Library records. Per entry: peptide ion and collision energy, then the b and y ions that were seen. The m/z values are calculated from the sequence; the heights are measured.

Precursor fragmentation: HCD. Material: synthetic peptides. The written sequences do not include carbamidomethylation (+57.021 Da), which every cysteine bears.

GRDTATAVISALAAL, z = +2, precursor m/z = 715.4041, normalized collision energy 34
-----
132.102 <17> "y1"
203.139 <24> "y2"
274.176 <7> "y3"
329.157 <1> "b3"
337.167 <17> "b7++"
386.701 <71> "b8++"
387.260 <2> "y4"
443.243 <54> "b9++"
486.759 <40> "b10++"
501.242 <5> "b5"
522.278 <16> "b11++"
578.820 <10> "b12++"
602.289 <7> "b6"
614.338 <3> "b13++"
673.326 <50> "b7"
772.395 <97> "b8"
885.479 <33> "b9"
972.511 <12> "b10"
1043.548 <100> "b11"
1156.632 <21> "b12"
1227.669 <12> "b13"
1298.706 <3> "b14"
-----

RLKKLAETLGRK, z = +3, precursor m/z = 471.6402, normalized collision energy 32
-----
147.113 <23> "y1"
263.695 <33> "b4++"
287.687 <12> "y5++"
320.237 <58> "b5++"
355.755 <55> "b6++"
360.235 <34> "y3"
387.727 <12> "y7++"
398.287 <32> "b3"
420.277 <44> "b7++"
444.269 <9> "y8++"
470.801 <21> "b8++"
473.319 <45> "y4"
526.382 <53> "b4"
574.367 <100> "y5"
639.466 <14> "b5"
703.410 <77> "y6"
710.504 <8> "b6"
774.447 <82> "y7"
887.531 <27> "y8"
-----

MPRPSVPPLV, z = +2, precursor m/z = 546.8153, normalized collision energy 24
-----
118.086 <4> "y1"
229.101 <1> "b2"
231.170 <1> "y2"
328.223 <5> "y3"
334.681 <2> "b6++"
383.207 <49> "b7++"
385.202 <3> "b3"
425.276 <81> "y4"
431.734 <52> "b8++"
481.295 <2> "y9++"
482.254 <1> "b4"
488.276 <39> "b9++"
569.286 <1> "b5"
668.355 <100> "b6"
708.429 <2> "y7"
765.408 <5> "b7"
864.530 <1> "y8"
961.583 <4> "y9"
975.544 <12> "b9"
-----

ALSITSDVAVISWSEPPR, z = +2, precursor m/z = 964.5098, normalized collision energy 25
-----
175.119 <5> "y1"
185.128 <4> "b2"
272.160 <12> "b3"
369.224 <85> "y3"
385.245 <5> "b4"
486.292 <8> "b5"
498.267 <12> "y4"
585.299 <25> "y5"
688.351 <13> "b7"
771.378 <33> "y6"
772.391 <5> "y14++"
787.420 <16> "b8"
858.410 <100> "y7"
872.449 <2> "y16++"
957.525 <28> "b10"
971.495 <87> "y8"
1070.563 <62> "y9"
1141.600 <87> "y10"
1157.641 <5> "b12"
1240.668 <21> "y11"
1355.695 <19> "y12"
1430.753 <1> "b14"
1442.727 <33> "y13"
1543.775 <35> "y14"
-----

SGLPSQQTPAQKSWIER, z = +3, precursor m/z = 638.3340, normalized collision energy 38
-----
145.061 <7> "b2"
175.119 <20> "y1"
258.145 <8> "b3"
304.162 <9> "y2"
409.730 <4> "y6++"
417.246 <11> "y3"
473.759 <2> "y7++"
509.277 <4> "y8++"
557.804 <29> "y9++"
603.325 <19> "y4"
608.328 <10> "y10++"
672.357 <5> "y11++"
690.357 <53> "y5"
698.347 <1> "b7"
736.386 <4> "y12++"
779.902 <14> "y13++"
818.452 <29> "y6"
828.429 <12> "y14++"
946.510 <15> "y7"
1017.548 <12> "y8"
1114.600 <100> "y9"
1215.648 <19> "y10"
1343.707 <8> "y11"
-----

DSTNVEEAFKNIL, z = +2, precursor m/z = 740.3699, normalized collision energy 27
-----
132.102 <15> "y1"
203.066 <15> "b2"
245.186 <23> "y2"
304.114 <6> "b3"
359.229 <5> "y3"
418.157 <38> "b4"
487.324 <44> "y4"
517.225 <68> "b5"
561.259 <9> "b10++"
618.281 <35> "b11++"
634.392 <27> "y5"
639.340 <2> "y11++"
646.268 <12> "b6"
674.823 <35> "b12++"
705.429 <19> "y6"
775.310 <9> "b7"
834.472 <28> "y7"
846.348 <21> "b8"
963.515 <75> "y8"
993.416 <28> "b9"
1062.583 <20> "y9"
1121.511 <22> "b10"
1176.626 <13> "y10"
1235.554 <100> "b11"
1277.674 <4> "y11"
1348.638 <12> "b12"
-----

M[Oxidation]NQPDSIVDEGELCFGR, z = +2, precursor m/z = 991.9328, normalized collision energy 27
-----
175.119 <3> "y1"
232.140 <9> "y2"
262.086 <43> "b2"
379.209 <11> "y3"
390.144 <77> "b3"
487.197 <1> "b4"
539.240 <17> "y4"
602.224 <4> "b5"
652.324 <13> "y5"
689.256 <4> "b6"
781.366 <4> "y6"
797.364 <14> "y14++"
802.340 <8> "b7"
838.388 <23> "y7"
861.394 <6> "y15++"
901.408 <5> "b8"
918.415 <1> "y16++"
967.430 <19> "y8"
1016.435 <2> "b9"
1082.457 <40> "y9"
1145.478 <2> "b10"
1181.526 <47> "y10"
1202.499 <1> "b11"
1294.610 <10> "y11"
1331.542 <2> "b12"
1381.642 <15> "y12"
1444.626 <1> "b13"
1496.669 <5> "y13"
1593.721 <100> "y14"
1721.780 <3> "y15"
-----

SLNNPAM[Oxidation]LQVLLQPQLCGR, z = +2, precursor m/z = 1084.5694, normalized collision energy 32
-----
175.119 <12> "y1"
201.123 <5> "b2"
232.140 <5> "y2"
429.209 <9> "b4"
505.255 <5> "y4"
730.366 <93> "y6"
744.334 <9> "b7"
857.419 <5> "b8"
858.425 <32> "y7"
971.509 <26> "y8"
1084.593 <100> "y9"
1183.662 <27> "y10"
1311.720 <26> "y11"
1424.804 <24> "y12"
1571.840 <8> "y13"
1642.877 <7> "y14"
1739.930 <6> "y15"
-----

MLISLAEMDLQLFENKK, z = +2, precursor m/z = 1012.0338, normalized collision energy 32
-----
147.113 <6> "y1"
245.132 <100> "b2"
275.208 <6> "y2"
358.216 <22> "b3"
389.251 <17> "y3"
445.248 <29> "b4"
518.293 <25> "y4"
558.332 <5> "b5"
629.369 <6> "b6"
633.332 <3> "y10++"
665.362 <32> "y5"
697.853 <3> "y11++"
733.371 <9> "y12++"
758.412 <6> "b7"
778.446 <27> "y6"
789.913 <7> "y13++"
833.429 <24> "y14++"
889.971 <17> "y15++"
906.504 <16> "y7"
946.514 <3> "y16++"
1004.479 <7> "b9"
1019.588 <26> "y8"
1117.563 <5> "b10"
1134.615 <30> "y9"
1245.622 <3> "b11"
1265.656 <40> "y10"
1358.706 <3> "b12"
1394.698 <45> "y11"
1465.736 <69> "y12"
1578.820 <17> "y13"
1665.852 <35> "y14"
1778.936 <6> "y15"
-----

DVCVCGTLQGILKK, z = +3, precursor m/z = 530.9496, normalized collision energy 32
-----
147.113 <15> "y1"
215.103 <31> "b2"
275.208 <17> "y2"
279.702 <1> "y5++"
343.732 <1> "y6++"
375.133 <18> "b3"
388.292 <19> "y3"
400.274 <3> "y7++"
450.797 <2> "y8++"
474.202 <3> "b4"
479.308 <9> "y9++"
501.376 <4> "y4"
558.397 <39> "y5"
559.324 <70> "y10++"
608.858 <40> "y11++"
634.232 <1> "b5"
686.456 <21> "y6"
688.873 <100> "y12++"
738.407 <1> "y13++"
792.302 <2> "b7"
799.540 <14> "y7"
900.588 <8> "y8"
957.609 <35> "y9"
1117.640 <49> "y10"
1216.708 <1> "y11"
-----

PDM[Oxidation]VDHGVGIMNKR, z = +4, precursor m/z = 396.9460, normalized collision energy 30
-----
175.119 <57> "y1"
209.132 <5> "y3++"
213.087 <24> "b2"
274.652 <18> "y4++"
303.214 <29> "y2"
331.194 <4> "y5++"
337.855 <13> "y9+++"
356.142 <14> "b6++"
359.705 <15> "y6++"
360.122 <13> "b3"
376.198 <9> "y10+++"
384.653 <42> "b7++"
409.239 <4> "y7++"
417.257 <100> "y3"
434.187 <8> "b8++"
437.750 <18> "y8++"
462.698 <64> "b9++"
496.575 <4> "y13+++"
506.279 <31> "y9++"
548.297 <84> "y4"
563.793 <11> "y10++"
574.218 <12> "b5"
613.327 <22> "y11++"
661.381 <9> "y5"
718.403 <45> "y6"
768.298 <3> "b7"
817.471 <4> "y7"
874.493 <15> "y8"
924.388 <10> "b9"
-----